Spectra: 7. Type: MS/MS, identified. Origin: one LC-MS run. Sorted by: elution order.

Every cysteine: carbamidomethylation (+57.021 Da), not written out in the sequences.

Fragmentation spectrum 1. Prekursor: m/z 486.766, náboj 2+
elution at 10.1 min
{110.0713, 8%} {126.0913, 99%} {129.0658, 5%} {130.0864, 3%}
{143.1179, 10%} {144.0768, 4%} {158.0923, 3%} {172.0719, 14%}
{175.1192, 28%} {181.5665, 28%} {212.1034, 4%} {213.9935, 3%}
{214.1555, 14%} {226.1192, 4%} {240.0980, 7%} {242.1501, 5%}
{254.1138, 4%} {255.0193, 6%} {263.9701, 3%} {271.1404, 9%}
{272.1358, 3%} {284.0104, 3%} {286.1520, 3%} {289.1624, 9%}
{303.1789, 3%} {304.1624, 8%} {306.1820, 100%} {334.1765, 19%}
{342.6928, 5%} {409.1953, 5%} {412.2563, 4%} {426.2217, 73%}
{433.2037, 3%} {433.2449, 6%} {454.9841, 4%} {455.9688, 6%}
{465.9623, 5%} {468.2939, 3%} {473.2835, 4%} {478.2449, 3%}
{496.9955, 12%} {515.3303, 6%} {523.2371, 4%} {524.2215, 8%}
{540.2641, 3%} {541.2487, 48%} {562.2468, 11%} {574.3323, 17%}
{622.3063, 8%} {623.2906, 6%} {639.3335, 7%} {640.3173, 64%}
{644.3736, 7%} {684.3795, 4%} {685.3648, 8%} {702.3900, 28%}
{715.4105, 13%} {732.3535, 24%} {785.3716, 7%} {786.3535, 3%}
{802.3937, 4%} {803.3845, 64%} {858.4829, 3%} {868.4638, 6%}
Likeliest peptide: NGVQTK[Acetyl]QR
Posterior probability: 99%
Neutral mass: 971.517 Da
Fragment annotation:
175.1192	y1
303.1789	y2
473.2835	y3
574.3323	y4
702.3900	y5
858.4829	y7
172.0719	b2
271.1404	b3
158.0923	y1-NH3
286.1520	y2-NH3
684.3795	y5-H2O
685.3648	y5-NH3
342.6928	y5-H2O++
254.1138	b3-NH3
144.0768	a2
126.0913	imm(K(ac)-NH3)
143.1179	imm(K(ac))

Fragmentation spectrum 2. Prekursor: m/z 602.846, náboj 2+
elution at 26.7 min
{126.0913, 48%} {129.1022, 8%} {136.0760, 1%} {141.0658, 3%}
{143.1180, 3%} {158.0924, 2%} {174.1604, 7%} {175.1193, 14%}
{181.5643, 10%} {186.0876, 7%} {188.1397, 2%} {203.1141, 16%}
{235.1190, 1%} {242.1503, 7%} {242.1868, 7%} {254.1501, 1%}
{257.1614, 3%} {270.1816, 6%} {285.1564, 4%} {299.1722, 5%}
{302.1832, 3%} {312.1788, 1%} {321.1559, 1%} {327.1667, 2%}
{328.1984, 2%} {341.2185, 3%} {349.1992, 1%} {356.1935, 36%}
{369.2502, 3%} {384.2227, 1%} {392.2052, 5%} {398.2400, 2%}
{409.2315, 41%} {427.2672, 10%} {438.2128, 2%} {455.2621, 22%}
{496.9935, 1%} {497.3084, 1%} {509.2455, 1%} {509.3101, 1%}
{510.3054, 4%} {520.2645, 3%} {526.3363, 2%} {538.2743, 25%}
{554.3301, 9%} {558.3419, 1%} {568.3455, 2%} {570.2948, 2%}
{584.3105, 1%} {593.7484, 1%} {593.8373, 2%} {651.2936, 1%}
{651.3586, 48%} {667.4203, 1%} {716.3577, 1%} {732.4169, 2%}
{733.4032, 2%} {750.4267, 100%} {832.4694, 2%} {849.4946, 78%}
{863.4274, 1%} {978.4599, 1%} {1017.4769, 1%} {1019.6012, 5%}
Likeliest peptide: GGAK[Acetyl]VVIEPHR
Posterior probability: 99%
Neutral mass: 1203.677 Da
Fragment annotation:
175.1193	y1
312.1788	y2
409.2315	y3
538.2743	y4
651.3586	y5
750.4267	y6
849.4946	y7
1019.6012	y8
510.3054	y8++
186.0876	b3
356.1935	b4
455.2621	b5
554.3301	b6
667.4203	b7
392.2052	y3-NH3
520.2645	y4-H2O
732.4169	y6-H2O
733.4032	y6-NH3
832.4694	y7-NH3
158.0924	a3
328.1984	a4
427.2672	a5
526.3363	a6
593.8373	precursor-H2O++
235.1190	internal PH
242.1503	internal AK[Acetyl]
242.1868	internal K[Acetyl]V-CO
270.1816	internal K[Acetyl]V
299.1722	internal GAK[Acetyl]
341.2185	internal AK[Acetyl]V
369.2502	internal K[Acetyl]VV
398.2400	internal GAK[Acetyl]V
126.0913	imm(K(ac)-NH3)
143.1180	imm(K(ac))

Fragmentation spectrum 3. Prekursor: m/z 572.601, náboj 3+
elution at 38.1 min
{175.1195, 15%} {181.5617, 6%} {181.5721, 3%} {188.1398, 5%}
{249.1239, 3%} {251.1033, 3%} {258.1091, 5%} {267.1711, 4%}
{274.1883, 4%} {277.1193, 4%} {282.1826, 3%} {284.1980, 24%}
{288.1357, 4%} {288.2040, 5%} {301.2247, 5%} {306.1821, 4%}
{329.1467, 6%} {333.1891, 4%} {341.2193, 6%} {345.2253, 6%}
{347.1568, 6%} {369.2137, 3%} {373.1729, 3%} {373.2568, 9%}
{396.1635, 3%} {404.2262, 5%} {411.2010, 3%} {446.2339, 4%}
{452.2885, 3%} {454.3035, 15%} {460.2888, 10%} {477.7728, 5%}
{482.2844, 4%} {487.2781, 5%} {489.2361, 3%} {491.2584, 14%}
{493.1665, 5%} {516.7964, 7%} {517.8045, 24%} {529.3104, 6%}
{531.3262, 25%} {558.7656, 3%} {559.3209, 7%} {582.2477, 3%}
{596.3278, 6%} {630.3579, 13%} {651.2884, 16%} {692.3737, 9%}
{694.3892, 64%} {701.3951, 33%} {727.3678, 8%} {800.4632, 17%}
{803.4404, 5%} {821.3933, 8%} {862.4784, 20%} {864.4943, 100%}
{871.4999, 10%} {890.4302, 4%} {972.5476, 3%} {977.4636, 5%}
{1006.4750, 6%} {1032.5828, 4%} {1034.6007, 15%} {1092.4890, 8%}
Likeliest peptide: GTFEFQGQK[Acetyl]CSAASR
Posterior probability: 90%
Neutral mass: 1714.781 Da
Fragment annotation:
175.1195	y1
333.1891	y3
404.2262	y4
491.2584	y5
651.2884	y6
821.3933	y7
411.2010	y7++
1006.4750	y9
558.7656	y10-H2O++
288.1357	b3-H2O

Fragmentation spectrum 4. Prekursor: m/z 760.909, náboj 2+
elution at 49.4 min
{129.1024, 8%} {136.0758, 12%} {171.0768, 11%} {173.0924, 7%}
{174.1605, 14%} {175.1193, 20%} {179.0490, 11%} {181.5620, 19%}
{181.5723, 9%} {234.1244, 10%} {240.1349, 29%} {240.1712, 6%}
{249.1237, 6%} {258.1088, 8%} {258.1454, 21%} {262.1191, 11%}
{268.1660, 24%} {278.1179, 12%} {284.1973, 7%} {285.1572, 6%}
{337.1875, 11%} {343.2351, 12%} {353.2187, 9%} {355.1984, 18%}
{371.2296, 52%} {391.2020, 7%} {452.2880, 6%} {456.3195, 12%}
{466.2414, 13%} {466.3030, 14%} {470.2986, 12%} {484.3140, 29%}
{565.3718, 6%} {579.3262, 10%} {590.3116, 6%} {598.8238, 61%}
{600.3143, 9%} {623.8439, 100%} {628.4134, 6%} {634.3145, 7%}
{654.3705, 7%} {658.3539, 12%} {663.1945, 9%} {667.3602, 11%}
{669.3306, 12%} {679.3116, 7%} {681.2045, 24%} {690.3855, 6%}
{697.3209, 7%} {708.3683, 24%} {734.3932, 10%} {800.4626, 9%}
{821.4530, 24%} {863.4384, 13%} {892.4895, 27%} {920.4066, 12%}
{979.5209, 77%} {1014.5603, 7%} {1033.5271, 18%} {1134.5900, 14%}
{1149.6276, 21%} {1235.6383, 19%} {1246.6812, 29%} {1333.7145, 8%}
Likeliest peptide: TAITTGIEFQK[Acetyl]NR
Posterior probability: 90%
Neutral mass: 1519.803 Da
Fragment annotation:
175.1193	y1
734.3932	y5
863.4384	y6
1134.5900	y9
1235.6383	y10
173.0924	b2
268.1660	b3-H2O

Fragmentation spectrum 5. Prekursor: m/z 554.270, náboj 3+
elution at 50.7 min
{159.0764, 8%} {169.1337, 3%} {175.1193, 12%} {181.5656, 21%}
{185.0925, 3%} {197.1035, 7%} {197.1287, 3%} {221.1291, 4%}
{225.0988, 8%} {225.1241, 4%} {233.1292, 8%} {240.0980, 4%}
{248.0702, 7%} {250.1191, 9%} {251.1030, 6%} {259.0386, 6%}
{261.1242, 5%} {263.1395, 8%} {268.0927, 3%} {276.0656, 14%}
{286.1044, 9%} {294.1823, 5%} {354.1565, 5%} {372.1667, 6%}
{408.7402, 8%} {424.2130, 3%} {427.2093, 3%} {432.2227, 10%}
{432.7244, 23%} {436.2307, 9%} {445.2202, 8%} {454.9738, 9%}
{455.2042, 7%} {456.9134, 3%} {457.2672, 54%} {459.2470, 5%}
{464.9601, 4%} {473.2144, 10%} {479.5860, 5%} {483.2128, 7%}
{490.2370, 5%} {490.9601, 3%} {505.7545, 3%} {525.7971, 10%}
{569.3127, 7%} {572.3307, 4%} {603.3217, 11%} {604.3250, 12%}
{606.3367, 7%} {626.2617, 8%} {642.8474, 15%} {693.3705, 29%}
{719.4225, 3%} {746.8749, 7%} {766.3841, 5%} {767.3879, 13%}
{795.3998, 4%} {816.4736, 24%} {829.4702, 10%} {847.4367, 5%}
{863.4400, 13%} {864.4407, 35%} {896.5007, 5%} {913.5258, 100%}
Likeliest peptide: DCTFSHPPLK[Acetyl]FNR
Posterior probability: 99%
Neutral mass: 1659.788 Da
Fragment annotation:
175.1193	y1
436.2307	y3
606.3367	y4
719.4225	y5
816.4736	y6
408.7402	y6++
913.5258	y7
457.2672	y7++
525.7971	y8++
569.3127	y9++
642.8474	y10++
693.3705	y11++
276.0656	b2
896.5007	y7-NH3
248.0702	a2
197.1035	internal SH-CO
225.0988	internal SH
354.1565	internal FSH-H2O
372.1667	internal FSH
432.2227	internal K[Acetyl]FN
473.2144	internal TFSH

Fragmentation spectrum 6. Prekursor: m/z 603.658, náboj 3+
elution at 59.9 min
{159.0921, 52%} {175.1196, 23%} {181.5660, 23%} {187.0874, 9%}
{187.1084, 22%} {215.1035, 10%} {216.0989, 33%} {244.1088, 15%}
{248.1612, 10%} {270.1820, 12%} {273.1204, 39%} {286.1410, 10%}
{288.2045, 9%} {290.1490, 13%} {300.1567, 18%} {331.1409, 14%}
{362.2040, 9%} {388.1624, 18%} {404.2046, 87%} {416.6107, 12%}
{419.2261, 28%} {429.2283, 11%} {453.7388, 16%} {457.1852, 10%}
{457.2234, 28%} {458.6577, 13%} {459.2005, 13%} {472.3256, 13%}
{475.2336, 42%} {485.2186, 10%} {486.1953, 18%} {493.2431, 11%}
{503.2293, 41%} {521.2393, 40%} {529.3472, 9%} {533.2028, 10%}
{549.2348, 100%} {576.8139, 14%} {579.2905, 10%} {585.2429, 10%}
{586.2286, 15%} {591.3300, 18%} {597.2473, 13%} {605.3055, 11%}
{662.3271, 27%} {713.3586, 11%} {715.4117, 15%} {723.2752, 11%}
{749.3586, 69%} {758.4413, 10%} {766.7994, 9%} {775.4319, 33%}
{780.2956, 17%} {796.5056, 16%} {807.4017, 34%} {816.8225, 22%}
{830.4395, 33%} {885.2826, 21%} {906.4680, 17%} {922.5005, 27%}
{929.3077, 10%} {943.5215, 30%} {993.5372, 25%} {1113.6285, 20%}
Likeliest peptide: QENNPIK[Acetyl]IDNEALLR
Posterior probability: 90%
Neutral mass: 1807.952 Da
Fragment annotation:
175.1196	y1
288.2045	y2
472.3256	y4
715.4117	y6
830.4395	y7
943.5215	y8
1113.6285	y9
486.1953	b4

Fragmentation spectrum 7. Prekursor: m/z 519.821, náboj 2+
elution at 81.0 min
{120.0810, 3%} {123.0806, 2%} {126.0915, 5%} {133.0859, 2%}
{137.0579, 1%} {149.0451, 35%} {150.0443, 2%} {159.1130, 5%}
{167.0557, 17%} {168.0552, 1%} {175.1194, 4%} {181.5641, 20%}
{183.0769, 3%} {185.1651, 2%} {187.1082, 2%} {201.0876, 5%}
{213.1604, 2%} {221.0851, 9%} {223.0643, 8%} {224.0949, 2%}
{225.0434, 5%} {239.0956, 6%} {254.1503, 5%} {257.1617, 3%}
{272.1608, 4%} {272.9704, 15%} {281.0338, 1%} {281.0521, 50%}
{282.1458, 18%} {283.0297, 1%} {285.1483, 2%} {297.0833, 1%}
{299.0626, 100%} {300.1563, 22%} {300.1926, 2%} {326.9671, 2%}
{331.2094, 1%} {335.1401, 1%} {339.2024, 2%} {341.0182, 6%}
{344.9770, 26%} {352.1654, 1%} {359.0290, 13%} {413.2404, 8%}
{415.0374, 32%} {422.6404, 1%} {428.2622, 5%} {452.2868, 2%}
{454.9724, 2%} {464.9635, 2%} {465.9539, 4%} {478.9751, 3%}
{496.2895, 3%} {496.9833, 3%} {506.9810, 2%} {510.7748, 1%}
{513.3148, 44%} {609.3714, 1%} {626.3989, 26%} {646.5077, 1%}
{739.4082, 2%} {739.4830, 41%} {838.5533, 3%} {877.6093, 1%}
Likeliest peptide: [Acetyl]-ASVLLPQLR
Posterior probability: 99%
Neutral mass: 1037.627 Da
Fragment annotation:
175.1194	y1
513.3148	y4
257.1617	y4++
626.3989	y5
739.4830	y6
838.5533	y7
201.0876	b2
300.1563	b3
413.2404	b4
496.2895	y4-NH3
609.3714	y5-NH3
183.0769	b2-H2O
282.1458	b3-H2O
272.1608	a3
300.1926	internal SVL
339.2024	internal LPQ
452.2868	internal LLPQ

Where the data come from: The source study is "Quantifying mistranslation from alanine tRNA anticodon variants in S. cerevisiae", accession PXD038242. The sample analysed here came from Saccharomyces cerevisiae. The peptides come from proteins digested with trypsin. The fragmentation method was HCD, and the measurements were made on Orbitrap Eclipse.